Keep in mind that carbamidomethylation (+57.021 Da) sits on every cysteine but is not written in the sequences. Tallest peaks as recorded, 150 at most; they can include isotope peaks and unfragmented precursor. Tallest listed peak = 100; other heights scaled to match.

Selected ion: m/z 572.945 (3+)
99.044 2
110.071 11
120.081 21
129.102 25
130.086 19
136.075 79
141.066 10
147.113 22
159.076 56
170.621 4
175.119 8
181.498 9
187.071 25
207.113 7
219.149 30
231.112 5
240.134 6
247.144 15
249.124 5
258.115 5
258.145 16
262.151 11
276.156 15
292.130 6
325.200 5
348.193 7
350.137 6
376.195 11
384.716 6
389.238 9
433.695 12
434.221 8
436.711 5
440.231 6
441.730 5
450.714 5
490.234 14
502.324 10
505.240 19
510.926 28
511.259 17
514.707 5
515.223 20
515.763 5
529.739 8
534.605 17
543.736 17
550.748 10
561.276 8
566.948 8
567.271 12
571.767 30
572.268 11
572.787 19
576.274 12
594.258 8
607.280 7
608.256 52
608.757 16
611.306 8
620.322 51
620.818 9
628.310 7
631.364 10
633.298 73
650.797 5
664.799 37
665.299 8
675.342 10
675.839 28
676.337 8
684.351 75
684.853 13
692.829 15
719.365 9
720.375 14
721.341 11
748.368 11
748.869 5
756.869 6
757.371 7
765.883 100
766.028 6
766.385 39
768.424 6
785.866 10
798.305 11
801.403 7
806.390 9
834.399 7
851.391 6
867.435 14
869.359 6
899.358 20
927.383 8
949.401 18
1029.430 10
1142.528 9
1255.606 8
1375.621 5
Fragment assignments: 110.071 -> immonium H, 129.102 -> y1-H2O, 130.086 -> y1-NH3, 136.075 -> immonium Y, 147.113 -> y1, 159.076 -> a2, 187.071 -> b2, 258.145 -> y2-H2O, 276.156 -> y2, 292.130 -> YQ internal, 350.137 -> b3, 384.716 -> y6++, 389.238 -> y3, 440.231 -> y7-H2O++, 502.324 -> y4, 510.926 -> y12+++, 511.259 -> y12+++ isotope, 534.605 -> y13+++, 543.736 -> b9++, 566.948 -> parent-H2O+++, 567.271 -> parent-NH3+++, 608.256 -> b10++, 608.757 -> b10++ isotope, 620.322 -> y10++, 620.818 -> y10++ isotope, 631.364 -> y5, 664.799 -> b11++, 665.299 -> b11++ isotope, 675.342 -> y11-H2O++, 675.839 -> y11-NH3++, 676.337 -> y11-NH3++ isotope, 684.351 -> y11++, 684.853 -> y11++ isotope, 721.341 -> b12++, 756.869 -> y12-H2O++, 757.371 -> y12-NH3++, 765.883 -> y12++, 766.385 -> y12++ isotope, 768.424 -> y6, 785.866 -> b13++, 801.403 -> y13++, 949.401 -> b8
Candidate: DAYQGREEHELIEK 99%
PTMs: none
Calculated mass: 1715.8115 Da
Bonds covered: 10 of 13
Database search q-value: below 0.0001
Protein match: DEAD/DEAH box helicase domain-containing protein (TGME49_309570, A0A125YHN4)
Neutral mass: 1715.813 Da
Order not shown by the fragments: G5-E8

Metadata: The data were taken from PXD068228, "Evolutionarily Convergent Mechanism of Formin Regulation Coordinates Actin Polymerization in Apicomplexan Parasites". Species of origin: Toxoplasma gondii ME49. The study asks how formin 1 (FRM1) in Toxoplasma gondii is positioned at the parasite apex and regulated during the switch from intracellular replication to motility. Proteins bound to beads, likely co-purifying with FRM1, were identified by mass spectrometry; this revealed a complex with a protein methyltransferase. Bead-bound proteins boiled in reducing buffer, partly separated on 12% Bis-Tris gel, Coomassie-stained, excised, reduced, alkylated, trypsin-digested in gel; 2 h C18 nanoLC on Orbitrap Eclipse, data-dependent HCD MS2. Sample conditions: strain: ME49; extract: in-gel tryptic digest. The sample was digested using trypsin. Tandem mass spectra were obtained on Orbitrap Eclipse.